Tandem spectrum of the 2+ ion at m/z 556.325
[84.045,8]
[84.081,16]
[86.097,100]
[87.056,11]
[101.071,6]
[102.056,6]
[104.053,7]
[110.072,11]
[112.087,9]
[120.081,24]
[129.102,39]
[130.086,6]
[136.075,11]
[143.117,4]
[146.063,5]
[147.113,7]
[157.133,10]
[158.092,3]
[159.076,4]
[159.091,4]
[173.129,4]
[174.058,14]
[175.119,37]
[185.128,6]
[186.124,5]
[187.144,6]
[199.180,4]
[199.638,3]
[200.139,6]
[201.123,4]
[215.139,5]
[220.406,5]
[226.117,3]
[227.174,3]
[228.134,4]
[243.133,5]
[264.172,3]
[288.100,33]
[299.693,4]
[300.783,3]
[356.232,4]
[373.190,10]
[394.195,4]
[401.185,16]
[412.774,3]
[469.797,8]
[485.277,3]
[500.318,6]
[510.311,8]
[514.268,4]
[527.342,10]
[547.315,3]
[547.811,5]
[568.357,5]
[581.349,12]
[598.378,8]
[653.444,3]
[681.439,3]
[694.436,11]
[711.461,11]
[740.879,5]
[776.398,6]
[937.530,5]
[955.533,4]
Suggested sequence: [+42.0106]-MNILAPVRR
How sure: 99%
From protein: Ras-related protein Rab-34 (RAB34, Q9BZG1)
Order not shown by the fragments: P6-R8
Fragment annotation: 86.10 L/I immonium, 87.06 N immonium, 104.05 M immonium, 112.09 R-NH3 immonium, 146.06 a1, 157.13 int(LA-CO), 158.09 y1-NH3, 174.06 b1, 175.12 y1, 185.13 int(LA), 199.18 int(IL-CO), 200.14 int(NI-CO), 227.17 int(IL), 228.13 int(NI), 264.17 y4++, 288.10 b2, 299.69 y5++, 356.23 y6++, 373.19 a3, 401.19 b3, 412.77 y7++, 469.80 y8++, 510.31 y4-NH3, 514.27 b4, 527.34 y4, 547.32 precursor-H2O++, 547.81 precursor-NH3++, 581.35 y5-NH3, 598.38 y5, 694.44 y6-NH3, 711.46 y6, 937.53 b8

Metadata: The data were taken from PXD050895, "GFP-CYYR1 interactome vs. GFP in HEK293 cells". The origin of the sample is Homo sapiens. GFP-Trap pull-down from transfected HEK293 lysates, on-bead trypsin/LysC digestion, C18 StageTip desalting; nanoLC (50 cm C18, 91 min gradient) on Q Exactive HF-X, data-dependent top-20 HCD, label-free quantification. Sample details: strain: HEK293; material: cell lysate; extract: GFP-Trap affinity pull-down. Protein digestion was performed with trypsin. Spectra were recorded on Q Exactive HF-X using HCD fragmentation.